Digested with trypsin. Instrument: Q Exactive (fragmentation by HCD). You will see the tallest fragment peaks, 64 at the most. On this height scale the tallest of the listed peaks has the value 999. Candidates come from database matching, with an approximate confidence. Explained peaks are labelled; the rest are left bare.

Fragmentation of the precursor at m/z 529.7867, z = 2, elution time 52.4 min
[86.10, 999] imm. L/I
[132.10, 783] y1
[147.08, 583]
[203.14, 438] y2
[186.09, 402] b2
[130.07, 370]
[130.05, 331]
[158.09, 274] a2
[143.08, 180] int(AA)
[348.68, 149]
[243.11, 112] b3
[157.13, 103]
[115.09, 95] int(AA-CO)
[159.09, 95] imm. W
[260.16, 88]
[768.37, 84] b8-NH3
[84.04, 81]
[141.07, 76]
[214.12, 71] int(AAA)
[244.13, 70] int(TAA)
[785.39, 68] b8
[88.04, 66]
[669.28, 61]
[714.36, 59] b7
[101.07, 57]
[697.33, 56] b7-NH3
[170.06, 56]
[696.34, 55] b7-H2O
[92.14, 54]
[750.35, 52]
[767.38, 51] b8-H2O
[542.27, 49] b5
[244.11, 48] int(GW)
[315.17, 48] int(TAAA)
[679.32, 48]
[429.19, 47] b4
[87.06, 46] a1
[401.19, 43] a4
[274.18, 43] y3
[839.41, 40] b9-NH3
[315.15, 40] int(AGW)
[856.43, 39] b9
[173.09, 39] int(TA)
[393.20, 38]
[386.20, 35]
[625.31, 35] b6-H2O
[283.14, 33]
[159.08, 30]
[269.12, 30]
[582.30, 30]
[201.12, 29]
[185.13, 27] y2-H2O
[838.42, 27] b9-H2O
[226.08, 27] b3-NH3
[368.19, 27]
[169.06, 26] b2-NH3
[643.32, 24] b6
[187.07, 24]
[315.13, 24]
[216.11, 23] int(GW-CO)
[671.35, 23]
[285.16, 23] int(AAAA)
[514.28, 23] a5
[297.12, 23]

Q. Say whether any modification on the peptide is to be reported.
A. None to report.

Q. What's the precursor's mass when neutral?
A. The neutral mass is 1057.559 Da, from (m/z − 1.00728) × 2.

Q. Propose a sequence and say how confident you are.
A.
1) NAGWLTAAAAL, probability 99%

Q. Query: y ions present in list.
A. y1, y2 and y3.

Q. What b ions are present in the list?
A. b2, b3, b4, b5, b6, b7, b8 and b9.

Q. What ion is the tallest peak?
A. Ion: imm. L/I. m/z: 86.10. Corresponds to the immonium ion of leucine or isoleucine.